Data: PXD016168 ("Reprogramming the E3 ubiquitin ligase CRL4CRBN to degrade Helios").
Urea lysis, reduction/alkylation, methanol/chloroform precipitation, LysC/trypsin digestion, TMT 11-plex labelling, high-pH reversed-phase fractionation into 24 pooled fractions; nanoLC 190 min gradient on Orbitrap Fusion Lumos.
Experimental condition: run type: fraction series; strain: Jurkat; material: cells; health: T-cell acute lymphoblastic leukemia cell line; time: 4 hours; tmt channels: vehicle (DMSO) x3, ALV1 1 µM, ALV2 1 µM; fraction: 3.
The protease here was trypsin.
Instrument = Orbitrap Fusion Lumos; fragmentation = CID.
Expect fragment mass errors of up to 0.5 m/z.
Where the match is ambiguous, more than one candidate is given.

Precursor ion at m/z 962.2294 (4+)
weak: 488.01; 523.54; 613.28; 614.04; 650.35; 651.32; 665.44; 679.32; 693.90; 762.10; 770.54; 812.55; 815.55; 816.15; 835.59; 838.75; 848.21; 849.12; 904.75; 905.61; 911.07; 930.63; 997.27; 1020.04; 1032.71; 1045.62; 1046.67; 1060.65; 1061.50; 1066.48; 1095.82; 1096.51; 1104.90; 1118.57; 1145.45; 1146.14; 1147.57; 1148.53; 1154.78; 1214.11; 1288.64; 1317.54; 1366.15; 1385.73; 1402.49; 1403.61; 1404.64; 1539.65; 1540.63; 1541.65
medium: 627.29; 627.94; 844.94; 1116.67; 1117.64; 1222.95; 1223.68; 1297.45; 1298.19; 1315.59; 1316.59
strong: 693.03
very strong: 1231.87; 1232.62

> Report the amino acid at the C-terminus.
Arginine, written R.

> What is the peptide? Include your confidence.
[Acetyl]-SYK[TMT6plex]PNLAAHMPAAALNAAGSVHSPSTSMATSSQYR
Assignment confidence: near certain, 99%
Alternative assignments: none found

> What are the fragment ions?
1315.59  y12
1402.49  y13
1539.65  y14
1020.04  y20 2+
1147.57  y23 2+
1231.87  y25 2+
1297.45  y26 2+
650.35  b3
1045.62  b7
1116.67  b8
627.29  b9 2+
693.03  b10 2+
997.27  b17 2+
1032.71  b18 2+
815.55  b22 3+ or y25-H2O 3+
651.32  b3 13C
1046.67  b7 13C
1316.59  y12 13C
1403.61  y13 13C

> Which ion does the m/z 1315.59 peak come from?
m/z 1315.59 is labelled y12, which refers to the last 12 residues (PSTSMATSSQYR), charge 1+.

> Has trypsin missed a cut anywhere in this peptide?
No, none.

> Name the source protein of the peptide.
Cyclin-dependent kinase 2-associated protein 1 (CDK2AP1, O14519), residues 2 to 36.